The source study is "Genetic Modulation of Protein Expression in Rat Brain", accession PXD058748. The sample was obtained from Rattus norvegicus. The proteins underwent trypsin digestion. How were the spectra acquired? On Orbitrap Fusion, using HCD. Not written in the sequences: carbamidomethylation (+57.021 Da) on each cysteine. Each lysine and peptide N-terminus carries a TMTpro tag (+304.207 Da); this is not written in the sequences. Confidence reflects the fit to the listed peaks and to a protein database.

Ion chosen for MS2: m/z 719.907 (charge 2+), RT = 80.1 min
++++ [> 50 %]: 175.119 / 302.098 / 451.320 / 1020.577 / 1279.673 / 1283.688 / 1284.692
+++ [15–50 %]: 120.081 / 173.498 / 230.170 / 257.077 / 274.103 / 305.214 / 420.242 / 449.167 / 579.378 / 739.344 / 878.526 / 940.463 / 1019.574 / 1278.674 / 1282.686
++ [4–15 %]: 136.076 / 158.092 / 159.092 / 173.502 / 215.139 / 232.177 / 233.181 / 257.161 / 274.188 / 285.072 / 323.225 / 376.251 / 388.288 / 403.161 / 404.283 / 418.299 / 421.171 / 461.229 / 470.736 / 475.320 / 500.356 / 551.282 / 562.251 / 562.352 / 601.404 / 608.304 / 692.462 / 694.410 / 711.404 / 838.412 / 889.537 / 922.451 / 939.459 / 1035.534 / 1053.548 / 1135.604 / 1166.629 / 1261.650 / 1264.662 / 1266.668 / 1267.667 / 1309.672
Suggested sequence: DMGMVTILVR (firm, 99%)
Modifications: only the fixed ones
Molecular formula: C56[13C]7H112N14[15N]2O17S2
Monoisotopic mass: 1437.8008 Da
Bonds covered: 8 of 9
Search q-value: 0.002
Taxon: Rattus norvegicus
Order not fixed by the main ion series: none
Ions assigned:
175.12 → y1
420.24 → b1
305.21 → cleaved tag
1019.57 → y9
739.34 → b4
257.16 → y2-NH3
838.41 → b5
939.46 → b6
608.30 → b3
158.09 → y1-NH3
500.36 → y4
551.28 → b2
274.19 → y2
601.40 → y5